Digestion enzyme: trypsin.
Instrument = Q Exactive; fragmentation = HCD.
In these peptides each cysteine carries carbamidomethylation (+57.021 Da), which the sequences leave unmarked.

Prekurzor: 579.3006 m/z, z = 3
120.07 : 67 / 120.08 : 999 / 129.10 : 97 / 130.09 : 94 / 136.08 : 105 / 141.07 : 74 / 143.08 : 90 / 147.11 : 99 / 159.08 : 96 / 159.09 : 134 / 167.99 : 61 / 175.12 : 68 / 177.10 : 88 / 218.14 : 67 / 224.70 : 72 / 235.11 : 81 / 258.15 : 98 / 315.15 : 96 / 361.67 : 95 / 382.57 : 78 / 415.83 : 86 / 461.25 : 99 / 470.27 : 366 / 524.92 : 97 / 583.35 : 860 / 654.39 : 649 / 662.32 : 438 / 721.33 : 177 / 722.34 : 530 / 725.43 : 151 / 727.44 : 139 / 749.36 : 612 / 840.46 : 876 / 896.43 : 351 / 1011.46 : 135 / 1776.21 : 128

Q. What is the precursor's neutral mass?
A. The calculation (m/z − 1.00728) × 3 returns 1734.880 Da.

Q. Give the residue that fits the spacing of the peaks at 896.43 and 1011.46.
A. The residue matching the gap of 115.03 is aspartate (D), residue mass 115.03.

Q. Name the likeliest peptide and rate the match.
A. RLEALAADFSSNWQK
How sure: 99%
Competing matches: none

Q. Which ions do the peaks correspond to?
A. 120.08: imm F | 129.10: y1-H2O | 130.09: y1-NH3 | 143.08: int. AA | 147.11: y1 | 159.09: imm W | 235.11: int. FS | 258.15: y2-NH3 | 315.15: int. WQ | 461.25: y3 | 470.27: b4 | 583.35: b5 | 654.39: b6 | 662.32: y5 | 725.43: b7 | 749.36: y6 | 840.46: b8 | 896.43: y7 | 1011.46: y8

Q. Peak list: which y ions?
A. y1, y3, y5, y6, y7 and y8.

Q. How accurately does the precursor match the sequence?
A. The theoretical m/z is 579.2969, which gives an error of +6.4 ppm.